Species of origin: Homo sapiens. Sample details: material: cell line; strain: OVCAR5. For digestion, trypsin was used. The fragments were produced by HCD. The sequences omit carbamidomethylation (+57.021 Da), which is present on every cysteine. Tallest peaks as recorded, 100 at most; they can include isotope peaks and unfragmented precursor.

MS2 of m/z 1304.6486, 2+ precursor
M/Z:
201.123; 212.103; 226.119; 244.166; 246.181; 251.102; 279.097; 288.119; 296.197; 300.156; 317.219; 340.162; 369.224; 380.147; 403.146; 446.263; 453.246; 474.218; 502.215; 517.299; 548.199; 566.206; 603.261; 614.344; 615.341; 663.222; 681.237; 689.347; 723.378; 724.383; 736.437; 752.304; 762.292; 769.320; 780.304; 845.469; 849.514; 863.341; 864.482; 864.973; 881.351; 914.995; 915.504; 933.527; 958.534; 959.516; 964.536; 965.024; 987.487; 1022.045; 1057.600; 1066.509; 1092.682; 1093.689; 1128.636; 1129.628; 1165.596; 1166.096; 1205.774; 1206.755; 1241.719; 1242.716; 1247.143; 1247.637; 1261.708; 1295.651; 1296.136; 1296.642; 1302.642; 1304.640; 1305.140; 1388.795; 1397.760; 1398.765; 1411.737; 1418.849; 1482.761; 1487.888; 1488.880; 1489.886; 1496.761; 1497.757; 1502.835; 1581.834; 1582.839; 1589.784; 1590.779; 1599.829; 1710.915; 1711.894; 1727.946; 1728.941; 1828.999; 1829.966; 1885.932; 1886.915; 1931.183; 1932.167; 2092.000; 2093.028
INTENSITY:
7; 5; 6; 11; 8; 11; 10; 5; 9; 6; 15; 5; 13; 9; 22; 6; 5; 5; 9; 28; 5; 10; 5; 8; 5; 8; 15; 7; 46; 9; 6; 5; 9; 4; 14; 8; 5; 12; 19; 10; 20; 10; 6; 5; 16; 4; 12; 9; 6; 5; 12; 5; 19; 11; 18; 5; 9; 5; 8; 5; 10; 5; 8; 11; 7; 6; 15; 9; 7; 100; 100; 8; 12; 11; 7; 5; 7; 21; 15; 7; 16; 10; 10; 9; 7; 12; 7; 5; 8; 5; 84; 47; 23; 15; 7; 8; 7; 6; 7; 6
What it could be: {"DYTGEDVTPQNFLAVLRGDAEAVK": "almost certain"}
Chemical formula: C114H178N30O40
Calculated monoisotopic mass: 2607.2817 Da
Precursor mass error: +0.4 ppm
Matched intensity: 47%
Cleavages seen: 18 of 23
Observed mass: 2607.283 Da
Order not shown by the fragments: G4-E5, P9-Q10, L16-R17, G18-D19, V23-K24
Matched peaks: int. VT (201.12), int. PQ (226.12), y2 (246.18), a2 (251.10), b2 (279.10), int. TGE (288.12), int. EAV (300.16), y3 (317.22), int. PQN (340.16), b3 (380.15), int. TGED (403.15), y4 (446.26), y5 (517.30), b5-H2O (548.20), b5 (566.21), b6-H2O (663.22), b6 (681.24), y7 (689.35), b7-H2O (762.29), b7 (780.30), b8-H2O (863.34), y16^2 (864.48), b8 (881.35), y17^2 (915.00), y17^2 13C (915.50), y9 (958.53), y18^2 (964.54), y19^2 (1022.05), y10 (1057.60), y11 (1128.64), y22^2 (1165.60), y22^2 13C (1166.10), y12 (1241.72), y12 13C (1242.72), y23^2 (1247.14), y23^2 13C (1247.64), precursor-H2O^2 (1295.65), precursor-NH3^2 (1296.14), precursor-NH3^2 13C (1296.64), y13 (1388.80), y14 (1502.84), y16-NH3 (1710.92), y16 (1727.95), y16 13C (1728.94), y17 (1829.00), b19 (2092.00)